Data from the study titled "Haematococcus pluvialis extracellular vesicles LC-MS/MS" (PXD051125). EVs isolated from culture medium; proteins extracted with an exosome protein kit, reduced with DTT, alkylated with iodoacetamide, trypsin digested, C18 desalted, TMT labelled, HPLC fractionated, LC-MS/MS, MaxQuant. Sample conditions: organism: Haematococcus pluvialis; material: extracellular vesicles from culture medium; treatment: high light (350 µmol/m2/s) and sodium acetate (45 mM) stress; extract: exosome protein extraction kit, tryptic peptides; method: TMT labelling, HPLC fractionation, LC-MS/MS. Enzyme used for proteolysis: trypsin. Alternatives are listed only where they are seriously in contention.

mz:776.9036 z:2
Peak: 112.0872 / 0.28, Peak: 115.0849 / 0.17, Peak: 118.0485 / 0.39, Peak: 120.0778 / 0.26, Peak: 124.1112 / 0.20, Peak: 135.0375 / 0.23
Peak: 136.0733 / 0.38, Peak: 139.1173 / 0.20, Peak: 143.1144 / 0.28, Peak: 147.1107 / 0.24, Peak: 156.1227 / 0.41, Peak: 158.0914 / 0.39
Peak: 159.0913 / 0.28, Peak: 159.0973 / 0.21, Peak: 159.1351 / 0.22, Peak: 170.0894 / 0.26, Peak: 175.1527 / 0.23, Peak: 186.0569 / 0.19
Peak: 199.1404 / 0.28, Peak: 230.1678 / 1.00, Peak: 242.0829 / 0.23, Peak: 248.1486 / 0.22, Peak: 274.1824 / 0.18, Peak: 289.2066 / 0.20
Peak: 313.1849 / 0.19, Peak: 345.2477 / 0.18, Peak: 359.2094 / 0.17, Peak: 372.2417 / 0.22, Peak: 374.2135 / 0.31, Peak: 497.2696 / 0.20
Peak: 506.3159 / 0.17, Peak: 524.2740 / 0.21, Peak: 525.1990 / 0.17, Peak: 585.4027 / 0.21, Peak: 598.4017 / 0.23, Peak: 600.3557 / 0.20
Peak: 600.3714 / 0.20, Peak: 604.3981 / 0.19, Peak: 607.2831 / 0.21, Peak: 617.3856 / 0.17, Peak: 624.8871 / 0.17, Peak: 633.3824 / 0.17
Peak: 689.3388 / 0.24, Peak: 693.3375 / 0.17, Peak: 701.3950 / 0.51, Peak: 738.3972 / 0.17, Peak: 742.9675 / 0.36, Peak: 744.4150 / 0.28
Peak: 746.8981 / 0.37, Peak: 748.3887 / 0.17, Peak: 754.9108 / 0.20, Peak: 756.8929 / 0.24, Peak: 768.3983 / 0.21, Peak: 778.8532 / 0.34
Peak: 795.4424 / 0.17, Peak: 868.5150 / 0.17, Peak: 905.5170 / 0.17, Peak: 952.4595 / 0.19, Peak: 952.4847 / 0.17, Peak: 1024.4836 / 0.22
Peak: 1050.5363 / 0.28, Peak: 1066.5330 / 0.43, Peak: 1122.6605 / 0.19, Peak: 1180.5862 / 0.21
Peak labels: y4 = 374.2135; y6 +WE = 689.3388; y9 +LTY = 1066.5330; b2 +[TMT6plex]-AA = 372.2417; b4 +DL = 600.3557; b5 +T = 701.3950; b7 +YW = 1050.5363; y1-NH3 = 158.0914; prec-NH3^2+ = 768.3983; imm R-NH3 = 112.0872; imm Y = 136.0733; imm W = 159.0913; tag ion = 230.1678
Proposed sequence: [TMT6plex]-AADLTYWEGAAR (confidence 98%)
Elemental formula: C67[13C]4H106N17[15N]O21 | Explained intensity: 30% | Cleavages seen: 7 of 11 | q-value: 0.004 | Precursor neutral mass: 1551.793 Da